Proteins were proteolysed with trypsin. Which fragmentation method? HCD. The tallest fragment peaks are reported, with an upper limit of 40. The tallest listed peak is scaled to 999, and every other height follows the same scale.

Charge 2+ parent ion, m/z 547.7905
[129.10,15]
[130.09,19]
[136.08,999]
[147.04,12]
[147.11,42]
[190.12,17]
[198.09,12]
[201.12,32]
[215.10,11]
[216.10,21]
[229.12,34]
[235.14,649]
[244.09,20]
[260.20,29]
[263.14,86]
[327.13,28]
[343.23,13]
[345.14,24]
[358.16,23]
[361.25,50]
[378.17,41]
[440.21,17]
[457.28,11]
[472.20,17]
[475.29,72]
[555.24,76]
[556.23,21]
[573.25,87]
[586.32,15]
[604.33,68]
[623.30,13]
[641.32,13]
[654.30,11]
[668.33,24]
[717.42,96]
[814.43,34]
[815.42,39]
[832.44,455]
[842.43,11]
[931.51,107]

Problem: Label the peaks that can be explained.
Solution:
147.11,y1 +K
260.20,y2 +I
361.25,y3 +T
475.29,y4 +N
604.33,y5 +E
717.42,y6 +L
832.44,y7 +D
931.51,y8 +V
263.14,b2 +YV
378.17,b3 +D
129.10,y1-H2O
130.09,y1-NH3
343.23,y3-H2O
457.28,y4-H2O
586.32,y5-H2O
814.43,y7-H2O
815.42,y7-NH3
235.14,a2
198.09,NT-H2O internal
201.12,DL-CO internal
215.10,VD internal
216.10,NT internal
229.12,DL internal
244.09,EN internal
327.13,ENT-H2O internal
345.14,ENT internal
358.16,DLE internal
472.20,DLEN internal
136.08,immonium Y

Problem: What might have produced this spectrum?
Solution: YVDLENTIK
Assignment confidence: 99%